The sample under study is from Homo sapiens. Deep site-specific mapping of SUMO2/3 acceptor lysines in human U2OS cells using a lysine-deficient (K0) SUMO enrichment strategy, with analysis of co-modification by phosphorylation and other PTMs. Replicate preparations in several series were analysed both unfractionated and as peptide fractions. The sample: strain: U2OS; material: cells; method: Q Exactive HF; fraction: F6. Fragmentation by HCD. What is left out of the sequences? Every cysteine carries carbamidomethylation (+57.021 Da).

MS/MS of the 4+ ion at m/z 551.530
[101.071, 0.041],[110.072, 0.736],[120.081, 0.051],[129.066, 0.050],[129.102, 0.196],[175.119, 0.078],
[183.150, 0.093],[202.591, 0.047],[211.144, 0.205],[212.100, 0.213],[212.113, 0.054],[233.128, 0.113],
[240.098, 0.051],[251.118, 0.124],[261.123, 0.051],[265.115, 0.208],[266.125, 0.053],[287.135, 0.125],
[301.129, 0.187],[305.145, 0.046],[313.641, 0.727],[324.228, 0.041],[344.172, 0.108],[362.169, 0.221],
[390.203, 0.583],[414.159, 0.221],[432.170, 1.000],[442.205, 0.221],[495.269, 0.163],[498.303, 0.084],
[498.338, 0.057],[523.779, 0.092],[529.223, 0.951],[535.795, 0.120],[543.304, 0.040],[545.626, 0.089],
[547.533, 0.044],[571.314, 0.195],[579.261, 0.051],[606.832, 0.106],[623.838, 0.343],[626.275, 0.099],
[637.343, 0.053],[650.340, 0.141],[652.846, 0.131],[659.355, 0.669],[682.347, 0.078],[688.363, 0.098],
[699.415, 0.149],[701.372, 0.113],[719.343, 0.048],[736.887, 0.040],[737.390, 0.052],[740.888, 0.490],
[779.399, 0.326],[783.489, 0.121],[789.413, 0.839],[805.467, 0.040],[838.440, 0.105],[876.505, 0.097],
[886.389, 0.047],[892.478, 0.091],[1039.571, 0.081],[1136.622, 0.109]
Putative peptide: HYMPPPYASLTRPLHHQAS (99%)
PTMs: none
Formula: C100H147N29O26S
Matched intensity: 59%
Source protein: E3 ubiquitin-protein ligase Arkadia (RNF111, Q6ZNA4)
Location: 644-662
Organism: Homo sapiens
Fragment assignments:
- 101.071: Q immonium
- 110.072: H immonium
- 183.150: int(PL-CO)
- 211.144: int(PL)
- 233.128: int(PY-CO)
- 261.123: int(PY)
- 265.115: b4++
- 266.125: int(HQ)
- 287.135: y3-H2O+
- 301.129: b2+
- 305.145: y3+
- 313.641: b5++
- 362.169: b6++
- 414.159: b3-H2O+
- 432.170: b3+
- 442.205: y4+
- 523.779: y9++
- 529.223: b4+
- 571.314: y10-H2O++
- 579.261: y5+
- 623.838: y11++
- 626.275: b5+
- 659.355: y12++
- 740.888: y13++
- 886.389: b7+